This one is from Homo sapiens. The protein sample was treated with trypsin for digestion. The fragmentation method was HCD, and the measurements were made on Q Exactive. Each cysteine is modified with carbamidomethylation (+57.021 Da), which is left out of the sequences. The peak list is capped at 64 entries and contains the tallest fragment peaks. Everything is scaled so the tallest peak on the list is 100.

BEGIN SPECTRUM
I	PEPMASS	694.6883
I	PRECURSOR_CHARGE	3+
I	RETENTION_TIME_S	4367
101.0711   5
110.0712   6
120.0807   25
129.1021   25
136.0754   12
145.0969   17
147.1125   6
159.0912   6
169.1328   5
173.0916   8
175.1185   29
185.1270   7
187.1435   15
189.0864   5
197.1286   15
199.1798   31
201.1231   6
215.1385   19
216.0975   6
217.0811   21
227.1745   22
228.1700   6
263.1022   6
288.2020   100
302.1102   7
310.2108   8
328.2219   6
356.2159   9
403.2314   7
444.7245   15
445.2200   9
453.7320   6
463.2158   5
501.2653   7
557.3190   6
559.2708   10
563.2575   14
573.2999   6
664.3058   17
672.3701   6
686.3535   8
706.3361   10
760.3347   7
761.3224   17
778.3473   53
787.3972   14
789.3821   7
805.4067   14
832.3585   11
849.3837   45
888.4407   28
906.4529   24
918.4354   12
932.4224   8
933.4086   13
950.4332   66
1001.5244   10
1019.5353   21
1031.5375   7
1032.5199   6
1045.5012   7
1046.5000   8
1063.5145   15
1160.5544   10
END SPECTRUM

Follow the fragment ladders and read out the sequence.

The neutral mass is 2081.043 Da for the 3+ precursor at m/z 694.6883.

We read the y series from the C-terminus, starting from water plus a proton (19.018):
y1 175.1185: +156.1007 = R
y2 288.2020: +113.0835 = L/I
y3 403.2314: +115.0294 = D
y4 563.2575: +160.0261 = C(+57.02)
y5 664.3058: +101.0483 = T
y6 778.3473: +114.0415 = N
y7 849.3837: +71.0364 = A
y8 950.4332: +101.0495 = T
y9 1063.5145: +113.0813 = L/I
Step from the final y ion to the whole peptide (MH+): 1018.54 = an open gap

b series | from N-terminus | start H+ (1.007):
b2 217.0811: +216.0738 = possibly D + T, or E + S (order not shown)
b 559.2708: +342.1897 = possibly R + W (order not shown)
b 706.3361: +147.0653 = F
b 805.4067: +99.0706 = V
b 906.4529: +101.0462 = T
b 1019.5353: +113.0824 = L/I

Together the steps give [216.0738][342.1897]FVTLLTANTCDLR, with each open stretch written as its mass. L is written for L/I.

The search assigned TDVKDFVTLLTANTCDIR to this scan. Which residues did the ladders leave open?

Gap 216.0738 -> TD (216.075)
Gap 342.1897 -> VKD (342.190)
Whole peptide: calculated 2081.046 Da, measured 2081.043.

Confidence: confident, 99%
Fragment assignments: imm F at 120.0807, internal TA-CO at 145.0969, internal TA at 173.0916, y1 at 175.1185, internal TL-CO at 187.1435, a2 at 189.0864, internal TL-H2O at 197.1286, internal LL-CO at 199.1798, internal VT at 201.1231, internal TL at 215.1385, internal NT at 216.0975, b2 at 217.0811, internal LL at 227.1745, internal VK at 228.1700, internal DF at 263.1022, y2 at 288.2020, internal TLL-H2O at 310.2108, internal TLL at 328.2219, y3 at 403.2314, b8-H2O(2+) at 444.7245, b8-NH3(2+) at 445.2200, b8(2+) at 453.7320, internal DFVT at 463.2158, b9-H2O(2+) at 501.2653, b5 at 559.2708, y4 at 563.2575, y5 at 664.3058, b6 at 706.3361, y6-H2O at 760.3347, y6-NH3 at 761.3224, y6 at 778.3473, b7-H2O at 787.3972, b7 at 805.4067, y7-NH3 at 832.3585, y7 at 849.3837, b8-H2O at 888.4407, b8 at 906.4529, y8-H2O at 932.4224, y8-NH3 at 933.4086, y8 at 950.4332, b9-H2O at 1001.5244, b9 at 1019.5353, y9-H2O at 1045.5012, y9-H2O M+1 at 1046.5000, y9 at 1063.5145